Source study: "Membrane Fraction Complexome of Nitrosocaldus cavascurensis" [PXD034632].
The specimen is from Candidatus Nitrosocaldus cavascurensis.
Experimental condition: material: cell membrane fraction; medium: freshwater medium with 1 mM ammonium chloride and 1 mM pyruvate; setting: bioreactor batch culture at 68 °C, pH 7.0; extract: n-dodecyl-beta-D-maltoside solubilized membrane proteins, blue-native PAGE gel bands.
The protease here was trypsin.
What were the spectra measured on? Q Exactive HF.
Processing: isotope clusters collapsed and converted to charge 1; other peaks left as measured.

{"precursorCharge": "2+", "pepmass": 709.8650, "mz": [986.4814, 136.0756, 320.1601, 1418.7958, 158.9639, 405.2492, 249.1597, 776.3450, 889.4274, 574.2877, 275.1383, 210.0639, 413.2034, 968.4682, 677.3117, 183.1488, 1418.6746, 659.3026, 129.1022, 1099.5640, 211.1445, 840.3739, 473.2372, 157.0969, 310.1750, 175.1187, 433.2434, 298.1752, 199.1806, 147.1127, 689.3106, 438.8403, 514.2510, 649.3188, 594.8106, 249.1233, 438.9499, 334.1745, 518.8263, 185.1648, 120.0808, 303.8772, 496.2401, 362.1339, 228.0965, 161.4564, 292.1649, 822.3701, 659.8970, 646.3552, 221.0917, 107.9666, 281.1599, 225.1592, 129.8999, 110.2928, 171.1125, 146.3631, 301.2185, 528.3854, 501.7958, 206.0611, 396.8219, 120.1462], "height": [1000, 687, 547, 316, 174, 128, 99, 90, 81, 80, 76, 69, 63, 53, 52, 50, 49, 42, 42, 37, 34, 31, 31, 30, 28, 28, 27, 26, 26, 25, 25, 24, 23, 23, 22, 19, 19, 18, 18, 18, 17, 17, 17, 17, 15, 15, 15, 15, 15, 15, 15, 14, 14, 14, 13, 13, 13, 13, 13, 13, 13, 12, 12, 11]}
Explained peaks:
ion	m/z
y1+ +K	147.1127
y2+ +Y	310.1750
y3+ +Y	473.2372
y4+ +T	574.2877
y5+ +D	689.3106
y6+ +S	776.3450
y7+ +L	889.4274
y8+ +P	986.4814
y9+ +I	1099.5640
b2+ +VG	157.0969
b3+ +Y	320.1601
b4+ +I	433.2434
y8-H2O+	968.4682
a2+	129.1022
a3+	292.1649
a4+	405.2492
int. IP-CO	183.1488
int. IP	211.1445
int. GY	221.0917
int. PLS	298.1752
int. GYI	334.1745
int. PLSD	413.2034
int. PLSDT	514.2510
int. PLSDTY	677.3117
imm. Y	136.0756
Proposed peptide: VGYIPLSDTYYK (confident, 99%)
Modifications: none
Elemental formula: C68H99N13O20
Precursor mass error: +1.8 ppm
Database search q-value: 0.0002
Source protein: ABC-type phosphate transport system, periplasmic component (sphX, A0A2K5ATA2)
Measured neutral mass: 1417.715 Da